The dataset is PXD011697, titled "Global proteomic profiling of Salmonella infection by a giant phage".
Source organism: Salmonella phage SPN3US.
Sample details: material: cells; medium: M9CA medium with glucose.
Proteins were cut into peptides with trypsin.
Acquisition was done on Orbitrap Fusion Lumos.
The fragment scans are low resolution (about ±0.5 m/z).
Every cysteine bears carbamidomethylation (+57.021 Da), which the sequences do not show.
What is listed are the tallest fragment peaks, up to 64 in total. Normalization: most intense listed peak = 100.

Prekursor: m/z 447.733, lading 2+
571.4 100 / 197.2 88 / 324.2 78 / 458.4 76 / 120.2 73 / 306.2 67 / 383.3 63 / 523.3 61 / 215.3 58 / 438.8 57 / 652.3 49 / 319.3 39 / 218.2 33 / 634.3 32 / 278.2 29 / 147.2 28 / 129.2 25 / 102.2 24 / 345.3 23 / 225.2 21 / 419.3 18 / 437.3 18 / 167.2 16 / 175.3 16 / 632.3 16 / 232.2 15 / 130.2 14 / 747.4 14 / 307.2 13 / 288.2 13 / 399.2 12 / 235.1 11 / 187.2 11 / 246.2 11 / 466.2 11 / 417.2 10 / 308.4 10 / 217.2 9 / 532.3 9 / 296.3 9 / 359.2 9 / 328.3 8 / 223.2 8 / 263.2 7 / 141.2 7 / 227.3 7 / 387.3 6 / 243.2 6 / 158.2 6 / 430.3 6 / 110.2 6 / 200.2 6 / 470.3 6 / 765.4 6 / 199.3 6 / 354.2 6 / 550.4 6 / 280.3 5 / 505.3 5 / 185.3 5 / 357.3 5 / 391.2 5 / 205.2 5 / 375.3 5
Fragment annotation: y1 +K at 147.2; y2 +A at 218.2; y3 +T at 319.3; y4 +F at 466.2; y5 +G at 523.3; y6 +E at 652.3; y7 +L at 765.4; y7 2+ at 383.3; b2 +EL at 243.2; y1-H2O at 129.2; y2-H2O at 200.2; y5-H2O at 505.3; b2-H2O at 225.2; b3-H2O at 354.2; a1 at 102.2; a2 at 215.3; precursor-H2O 2+ at 438.8; Imm-F at 120.2
Peptide: ELEGFTAK - high, 99%
Theoretical neutral mass: 893.4494 Da
Intensity explained: 40%
Precursor neutral mass: 893.451 Da